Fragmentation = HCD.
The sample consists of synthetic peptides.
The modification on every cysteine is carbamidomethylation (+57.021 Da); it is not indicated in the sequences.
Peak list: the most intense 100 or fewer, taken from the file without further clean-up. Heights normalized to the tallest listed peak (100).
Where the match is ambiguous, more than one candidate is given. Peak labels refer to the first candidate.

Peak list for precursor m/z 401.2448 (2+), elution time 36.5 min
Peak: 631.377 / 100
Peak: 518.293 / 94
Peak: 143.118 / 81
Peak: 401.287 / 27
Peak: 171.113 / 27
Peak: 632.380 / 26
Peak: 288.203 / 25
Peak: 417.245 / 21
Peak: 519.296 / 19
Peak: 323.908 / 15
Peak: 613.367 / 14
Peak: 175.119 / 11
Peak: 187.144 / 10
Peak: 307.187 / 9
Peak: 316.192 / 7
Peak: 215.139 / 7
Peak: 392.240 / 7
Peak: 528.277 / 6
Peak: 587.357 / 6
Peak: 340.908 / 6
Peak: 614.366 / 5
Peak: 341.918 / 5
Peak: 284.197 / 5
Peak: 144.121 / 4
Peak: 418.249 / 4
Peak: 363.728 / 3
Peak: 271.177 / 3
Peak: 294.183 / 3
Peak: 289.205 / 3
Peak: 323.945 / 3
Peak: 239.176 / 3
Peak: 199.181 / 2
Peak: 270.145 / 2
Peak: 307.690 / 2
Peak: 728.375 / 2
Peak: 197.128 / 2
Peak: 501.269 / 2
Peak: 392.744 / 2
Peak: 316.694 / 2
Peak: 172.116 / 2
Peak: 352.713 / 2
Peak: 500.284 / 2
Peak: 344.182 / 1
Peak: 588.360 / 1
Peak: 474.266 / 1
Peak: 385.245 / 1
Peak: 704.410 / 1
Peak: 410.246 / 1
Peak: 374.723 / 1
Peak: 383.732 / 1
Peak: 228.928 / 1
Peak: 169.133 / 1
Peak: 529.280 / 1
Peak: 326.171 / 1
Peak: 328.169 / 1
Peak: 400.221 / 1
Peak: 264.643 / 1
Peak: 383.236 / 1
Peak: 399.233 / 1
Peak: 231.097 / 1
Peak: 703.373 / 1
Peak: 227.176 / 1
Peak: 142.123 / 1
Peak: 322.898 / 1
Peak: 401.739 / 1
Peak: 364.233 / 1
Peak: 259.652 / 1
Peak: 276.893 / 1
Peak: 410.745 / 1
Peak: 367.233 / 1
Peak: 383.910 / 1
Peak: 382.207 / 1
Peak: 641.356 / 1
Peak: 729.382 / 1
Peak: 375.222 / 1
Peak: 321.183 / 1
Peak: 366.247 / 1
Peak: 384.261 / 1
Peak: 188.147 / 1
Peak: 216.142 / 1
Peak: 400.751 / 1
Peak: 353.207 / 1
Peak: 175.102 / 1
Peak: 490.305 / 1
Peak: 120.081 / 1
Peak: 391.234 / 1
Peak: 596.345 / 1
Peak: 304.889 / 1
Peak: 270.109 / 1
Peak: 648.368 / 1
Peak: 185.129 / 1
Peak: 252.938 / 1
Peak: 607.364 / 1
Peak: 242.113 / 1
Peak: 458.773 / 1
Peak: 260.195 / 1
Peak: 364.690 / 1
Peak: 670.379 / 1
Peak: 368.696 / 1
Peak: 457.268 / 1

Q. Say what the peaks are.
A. 175.119 = y1 +R; 288.203 = y2 +I; 417.245 = y3 +E; 518.293 = y4 +T; 259.652 = y4^2; 631.377 = y5 +L; 316.192 = y5^2; 171.113 = b2 +GL; 284.197 = b3 +L; 385.245 = b4 +T; 271.177 = y2-17; 399.233 = y3-18; 500.284 = y4-18; 501.269 = y4-17; 613.367 = y5-18; 307.187 = y5-18^2; 363.728 = y6-18^2; 367.233 = b4-18; 143.118 = a2; 392.240 = precursor-18^2; 187.144 = internal-LT-28; 197.128 = internal-LT-18; 199.181 = internal-LL-28; 215.139 = internal-LT; 227.176 = internal-LL; 231.097 = internal-TE; 326.171 = internal-LTE-18; 344.182 = internal-LTE; 457.268 = internal-LLTE; 144.121 = a2 13C; 172.116 = b2 13C; 188.147 = internal-LT-28 13C; 216.142 = internal-LT 13C; 289.205 = y2 13C; 307.690 = y5-18^2 13C; 316.694 = y5^2 13C; 364.233 = y6-18^2 13C; 392.744 = precursor-18^2 13C; 418.249 = y3 13C; 519.296 = y4 13C; 614.366 = y5-18 13C; 632.380 = y5 13C

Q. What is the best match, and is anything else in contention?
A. {"GLLTEIR": "99%"}